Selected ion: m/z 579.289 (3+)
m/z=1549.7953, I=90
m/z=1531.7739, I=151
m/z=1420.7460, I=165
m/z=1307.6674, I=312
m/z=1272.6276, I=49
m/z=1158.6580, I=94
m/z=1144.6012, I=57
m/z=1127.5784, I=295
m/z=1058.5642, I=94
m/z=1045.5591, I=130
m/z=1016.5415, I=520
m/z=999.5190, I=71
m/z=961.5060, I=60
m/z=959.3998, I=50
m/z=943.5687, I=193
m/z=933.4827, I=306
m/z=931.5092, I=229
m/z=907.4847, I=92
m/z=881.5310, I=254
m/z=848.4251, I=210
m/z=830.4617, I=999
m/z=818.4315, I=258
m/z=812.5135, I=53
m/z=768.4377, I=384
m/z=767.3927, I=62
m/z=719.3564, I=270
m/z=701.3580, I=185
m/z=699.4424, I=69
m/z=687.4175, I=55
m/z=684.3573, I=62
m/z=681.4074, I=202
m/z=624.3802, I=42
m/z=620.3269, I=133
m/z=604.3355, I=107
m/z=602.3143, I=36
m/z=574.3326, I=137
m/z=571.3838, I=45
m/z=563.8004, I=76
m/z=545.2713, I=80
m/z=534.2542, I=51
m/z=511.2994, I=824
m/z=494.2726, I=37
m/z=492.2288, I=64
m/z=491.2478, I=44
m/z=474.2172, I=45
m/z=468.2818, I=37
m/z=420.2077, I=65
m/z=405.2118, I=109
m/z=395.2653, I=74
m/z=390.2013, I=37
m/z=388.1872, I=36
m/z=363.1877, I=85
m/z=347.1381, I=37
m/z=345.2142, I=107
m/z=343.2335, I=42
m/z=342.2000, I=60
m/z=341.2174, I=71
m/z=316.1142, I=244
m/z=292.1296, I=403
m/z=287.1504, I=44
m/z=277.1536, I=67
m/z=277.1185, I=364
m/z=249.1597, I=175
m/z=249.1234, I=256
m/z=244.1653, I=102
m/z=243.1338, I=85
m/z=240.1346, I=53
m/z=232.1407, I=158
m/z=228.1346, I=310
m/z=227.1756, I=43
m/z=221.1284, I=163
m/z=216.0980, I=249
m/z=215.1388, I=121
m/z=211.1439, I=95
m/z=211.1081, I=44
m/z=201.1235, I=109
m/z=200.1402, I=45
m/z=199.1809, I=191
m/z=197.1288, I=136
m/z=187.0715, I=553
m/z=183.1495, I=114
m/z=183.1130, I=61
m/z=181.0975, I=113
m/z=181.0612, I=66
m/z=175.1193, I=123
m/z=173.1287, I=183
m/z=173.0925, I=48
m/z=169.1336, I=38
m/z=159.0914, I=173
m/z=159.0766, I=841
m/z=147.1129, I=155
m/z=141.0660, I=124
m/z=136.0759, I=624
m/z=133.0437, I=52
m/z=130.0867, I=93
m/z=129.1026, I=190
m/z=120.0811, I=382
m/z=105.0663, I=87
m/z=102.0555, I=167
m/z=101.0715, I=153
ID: DAELYQWPIKESEK
Confidence in the match: high
Close rivals: none
Modifications: none; Monoisotopic mass: 1734.8465 Da; Bond coverage: 10 of 13; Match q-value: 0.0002; From protein: Mitochondrial RNA binding protein (Tb08.26A17.830, D6XL11); Protein's organism: Trypanosoma brucei; Neutral mass: 1734.845 Da; Order taken from the database: D1-A2, P8-I9, S12-E13
Explained peaks:
immonium Q 101.0715
immonium E 102.0555
y1-H2O+ 129.1026
y1-NH3+ 130.0867
immonium Y 136.0759
y1+ 147.1129
a2+ 159.0766
immonium W 159.0914
y3-H2O++ 173.0925
b2+ 187.0715
b3+ 316.1142
y3+ 363.1877
LYQ internal 405.2118
PIKE internal 468.2818
y4-H2O+ 474.2172
y4+ 492.2288
ELYQ internal 534.2542
y9-H2O++ 563.8004
y5-H2O+ 602.3143
y5+ 620.3269
PIKESE internal 684.3573
y7+ 830.4617
y8-NH3+ 999.5190
y8+ 1016.5415
y9-NH3+ 1127.5784
y9+ 1144.6012
y10+ 1307.6674
y11+ 1420.7460
y12-H2O+ 1531.7739
y12+ 1549.7953

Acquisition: Sample origin: Trypanosoma brucei. Sample conditions: material: cells; time: bloodstream form. Enzymatic digestion was performed using trypsin. Acquisition was done on Q Exactive. Fragment peaks have been charge-reduced to 1+ wherever their charge could be determined.